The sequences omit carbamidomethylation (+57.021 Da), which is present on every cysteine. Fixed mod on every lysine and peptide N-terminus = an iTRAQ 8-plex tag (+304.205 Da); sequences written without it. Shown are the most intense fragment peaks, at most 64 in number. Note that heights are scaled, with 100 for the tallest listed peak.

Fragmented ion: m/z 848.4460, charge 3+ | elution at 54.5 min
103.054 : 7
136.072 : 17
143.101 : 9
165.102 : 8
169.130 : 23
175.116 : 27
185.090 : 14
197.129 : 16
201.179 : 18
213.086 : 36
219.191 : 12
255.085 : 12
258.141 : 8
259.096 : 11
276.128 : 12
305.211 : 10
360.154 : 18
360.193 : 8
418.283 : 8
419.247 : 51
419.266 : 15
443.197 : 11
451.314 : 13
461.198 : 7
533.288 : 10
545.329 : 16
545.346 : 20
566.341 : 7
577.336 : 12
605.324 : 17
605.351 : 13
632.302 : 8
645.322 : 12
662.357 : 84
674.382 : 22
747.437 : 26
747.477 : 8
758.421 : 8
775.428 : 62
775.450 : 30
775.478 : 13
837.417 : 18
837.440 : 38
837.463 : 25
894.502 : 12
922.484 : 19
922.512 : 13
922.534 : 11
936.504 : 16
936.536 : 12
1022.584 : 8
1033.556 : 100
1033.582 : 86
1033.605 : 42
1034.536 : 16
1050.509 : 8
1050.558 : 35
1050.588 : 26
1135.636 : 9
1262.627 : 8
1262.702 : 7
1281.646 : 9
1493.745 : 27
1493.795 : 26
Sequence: NWGLFQPDFTPVYESGILR
Probability: 0.99
Lower-ranked matches: none close
Elemental formula: C113[13C]7H175N28[15N]O32
Source protein: glucan endo-1,3-beta-D-glucosidase (Ahy_A04g017157, A0A445DA68)
Position in protein: 323-341
Protein's organism: Arachis hypogaea
Order not fixed by the main ion series: P7-D8, F9-T10, S15-L18
Marked peaks: y1+ 175.116, y5+ 545.346, y6+ 674.382, y7+ 837.440, y8+ 936.504, y9+ 1033.556, y13+ 1493.745, b1+ 419.247, b2+ 605.324, b3+ 662.357, b4+ 775.450, b5+ 922.512, b6+ 1050.558, b8+ 1262.627, b3-NH3+ 645.322, b4-NH3+ 758.421, a2+ 577.336, a4+ 747.437, a5+ 894.502, internal SGI 258.141, internal PDF 360.154, internal PDFT 461.198, Y immonium 136.072, cleaved tag 305.211

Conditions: The origin of the sample is Arachis hypogaea. Conditions of this sample: run type: fraction series; material: shell; extract: high-pH reversed-phase peptide fraction; itraq channels: mixed treatment conditions. The sample was digested using trypsin. Mass spectrometer: TripleTOF 5600.